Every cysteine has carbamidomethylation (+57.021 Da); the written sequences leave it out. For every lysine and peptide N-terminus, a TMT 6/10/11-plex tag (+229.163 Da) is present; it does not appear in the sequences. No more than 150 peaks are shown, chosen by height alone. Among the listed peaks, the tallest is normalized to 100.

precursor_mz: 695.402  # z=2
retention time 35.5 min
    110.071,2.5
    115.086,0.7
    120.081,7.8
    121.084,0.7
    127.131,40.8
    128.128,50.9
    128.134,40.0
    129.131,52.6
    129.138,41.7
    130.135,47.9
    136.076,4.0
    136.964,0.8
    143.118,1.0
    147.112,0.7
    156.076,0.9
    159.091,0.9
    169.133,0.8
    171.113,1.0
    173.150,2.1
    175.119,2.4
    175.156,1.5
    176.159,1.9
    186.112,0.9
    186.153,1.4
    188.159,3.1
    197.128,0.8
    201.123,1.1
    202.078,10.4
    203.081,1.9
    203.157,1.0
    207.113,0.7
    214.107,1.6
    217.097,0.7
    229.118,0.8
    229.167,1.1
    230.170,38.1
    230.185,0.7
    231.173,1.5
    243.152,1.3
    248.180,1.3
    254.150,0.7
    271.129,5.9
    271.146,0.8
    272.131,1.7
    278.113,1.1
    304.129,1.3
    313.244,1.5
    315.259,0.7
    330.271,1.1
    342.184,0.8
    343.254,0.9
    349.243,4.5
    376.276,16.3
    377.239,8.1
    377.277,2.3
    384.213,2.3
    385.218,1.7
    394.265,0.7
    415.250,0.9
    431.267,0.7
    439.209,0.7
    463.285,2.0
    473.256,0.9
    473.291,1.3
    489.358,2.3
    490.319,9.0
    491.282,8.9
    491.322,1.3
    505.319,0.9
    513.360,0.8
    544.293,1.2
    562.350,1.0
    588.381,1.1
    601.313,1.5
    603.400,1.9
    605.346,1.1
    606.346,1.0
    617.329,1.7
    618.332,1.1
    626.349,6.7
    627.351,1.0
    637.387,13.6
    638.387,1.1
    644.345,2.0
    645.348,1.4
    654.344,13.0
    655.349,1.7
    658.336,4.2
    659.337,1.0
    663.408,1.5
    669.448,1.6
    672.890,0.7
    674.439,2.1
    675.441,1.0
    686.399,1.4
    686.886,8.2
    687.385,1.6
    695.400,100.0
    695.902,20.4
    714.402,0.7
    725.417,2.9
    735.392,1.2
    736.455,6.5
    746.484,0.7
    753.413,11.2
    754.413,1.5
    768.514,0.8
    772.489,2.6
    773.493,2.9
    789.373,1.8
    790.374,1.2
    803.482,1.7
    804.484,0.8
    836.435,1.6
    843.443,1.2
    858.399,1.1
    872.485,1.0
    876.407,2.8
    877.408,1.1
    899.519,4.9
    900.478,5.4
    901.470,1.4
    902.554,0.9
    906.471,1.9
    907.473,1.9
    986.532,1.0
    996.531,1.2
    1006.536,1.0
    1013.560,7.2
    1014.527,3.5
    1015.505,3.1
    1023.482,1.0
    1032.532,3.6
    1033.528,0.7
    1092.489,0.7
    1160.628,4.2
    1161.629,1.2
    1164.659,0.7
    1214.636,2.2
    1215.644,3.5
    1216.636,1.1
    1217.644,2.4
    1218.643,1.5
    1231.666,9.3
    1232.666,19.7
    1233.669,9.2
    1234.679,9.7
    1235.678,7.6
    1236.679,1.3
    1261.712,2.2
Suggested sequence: FNYVFNK
Conf.: high
Theoretical neutral mass: 1388.7858 Da; Intensity explained: 73%; Backbone bonds with an ion: 6 of 6; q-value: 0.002; Observed mass: 1388.789 Da
Annotation:
120.08  imm. F
121.08  imm. F M+1
127.13  reporter
128.13  reporter
128.13  reporter
129.13  reporter
129.14  reporter
130.14  reporter
136.08  imm. Y
230.17  cleaved tag
231.17  cleaved tag M+1
278.11  internal NY
349.24  a_1
376.28  y_1
377.24  b_1
377.28  y_1 M+1
463.29  a_2
473.29  y_2-NH3
490.32  y_2
491.28  b_2
491.32  y_2 M+1
626.35  a_3
627.35  a_3 M+1
637.39  y_3
638.39  y_3 M+1
654.34  b_3
655.35  b_3 M+1
686.40  parent-H2O^2+
686.89  parent-NH3^2+
687.39  parent-NH3^2+ M+1
695.40  parent^2+
695.90  parent^2+ M+1
725.42  a_4
736.46  y_4
753.41  b_4
754.41  b_4 M+1
872.49  a_5
899.52  y_5
900.48  b_5
986.53  a_6
1013.56  y_6
1014.53  b_6

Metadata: The sample was taken from Chryseobacterium sp. P567. A doxycycline-degrading bacterium, Chryseobacterium sp. WX1, was studied to understand the molecular basis of doxycycline degradation. Cells were grown in triplicate in degradation medium with or without doxycycline (50 mg/L) for 24 h, and proteomes were compared by TMT-labelled quantitative proteomics, with the pooled TMT sample fractionated into 14 runs. Experimental condition: strain: WX1; material: cells; time: 24 h; medium: doxycycline degradation medium. Peptides were produced with trypsin as the protease. Acquisition: HCD on Orbitrap Exploris 480.